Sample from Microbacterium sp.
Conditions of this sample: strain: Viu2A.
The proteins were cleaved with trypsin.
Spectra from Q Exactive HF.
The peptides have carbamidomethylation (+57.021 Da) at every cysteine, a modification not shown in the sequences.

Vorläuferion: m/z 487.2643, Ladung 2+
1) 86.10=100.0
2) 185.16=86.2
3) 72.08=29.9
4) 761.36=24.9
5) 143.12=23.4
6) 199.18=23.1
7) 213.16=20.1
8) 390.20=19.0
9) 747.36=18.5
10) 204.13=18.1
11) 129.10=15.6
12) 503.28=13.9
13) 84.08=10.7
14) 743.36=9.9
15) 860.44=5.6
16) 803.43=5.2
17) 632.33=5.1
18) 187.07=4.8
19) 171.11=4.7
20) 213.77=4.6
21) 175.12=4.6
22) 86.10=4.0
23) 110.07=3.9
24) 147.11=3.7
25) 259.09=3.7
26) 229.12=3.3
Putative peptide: LVEEIGEGK (0.99)
Molecular formula: C42H72N10O16
Calculated monoisotopic mass: 972.5128 Da
Mass error: +1.3 ppm
Order taken from the database: G6-E7
Annotated peaks: 72.08 [immonium V]; 84.08 [immonium K-NH3]; 86.10 [immonium L/I]; 129.10 [y1-H2O]; 143.12 [IG-CO internal]; 147.11 [y1]; 171.11 [IG internal]; 185.16 [a2]; 187.07 [GE internal]; 204.13 [y2]; 213.16 [b2]; 229.12 [VE internal]; 259.09 [EE internal]; 390.20 [y4]; 503.28 [y5]; 632.33 [y6]; 743.36 [y7-H2O]; 761.36 [y7]; 860.44 [y8]